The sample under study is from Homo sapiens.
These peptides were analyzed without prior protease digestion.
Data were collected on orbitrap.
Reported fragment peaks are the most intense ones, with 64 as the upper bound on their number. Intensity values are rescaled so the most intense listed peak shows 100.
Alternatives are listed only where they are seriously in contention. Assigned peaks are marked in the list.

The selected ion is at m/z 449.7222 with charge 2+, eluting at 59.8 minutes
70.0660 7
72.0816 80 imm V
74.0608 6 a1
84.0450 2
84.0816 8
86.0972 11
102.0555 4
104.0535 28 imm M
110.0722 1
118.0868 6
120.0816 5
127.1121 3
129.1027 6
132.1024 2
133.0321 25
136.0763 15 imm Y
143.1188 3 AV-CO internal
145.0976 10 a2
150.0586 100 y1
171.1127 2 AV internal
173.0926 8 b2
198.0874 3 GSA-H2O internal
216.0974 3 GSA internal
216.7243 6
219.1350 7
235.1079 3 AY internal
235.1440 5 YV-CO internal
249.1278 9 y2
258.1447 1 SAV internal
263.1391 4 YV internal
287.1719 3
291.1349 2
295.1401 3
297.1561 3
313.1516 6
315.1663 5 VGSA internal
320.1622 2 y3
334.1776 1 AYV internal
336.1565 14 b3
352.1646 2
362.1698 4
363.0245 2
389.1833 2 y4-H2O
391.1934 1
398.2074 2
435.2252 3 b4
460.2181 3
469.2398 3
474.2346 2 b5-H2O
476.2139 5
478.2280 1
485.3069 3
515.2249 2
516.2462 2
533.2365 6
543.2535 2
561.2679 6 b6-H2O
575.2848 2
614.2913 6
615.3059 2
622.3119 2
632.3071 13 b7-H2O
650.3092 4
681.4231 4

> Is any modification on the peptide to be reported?
Nope.

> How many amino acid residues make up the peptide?
Residues: 9.

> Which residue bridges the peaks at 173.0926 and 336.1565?
A residue mass of 163.0633, that of tyrosine (Y), matches the observed gap of 163.0639.

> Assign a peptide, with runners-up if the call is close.
1. TAYVGSAVM, 99%

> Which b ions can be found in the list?
b2, b3 and b4.

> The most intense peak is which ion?
It is y1 at m/z 150.0586: the last residue (M), charge 1+.

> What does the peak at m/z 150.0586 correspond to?
What appears at m/z 150.0586 is y1, namely the last residue (M), charge 1+.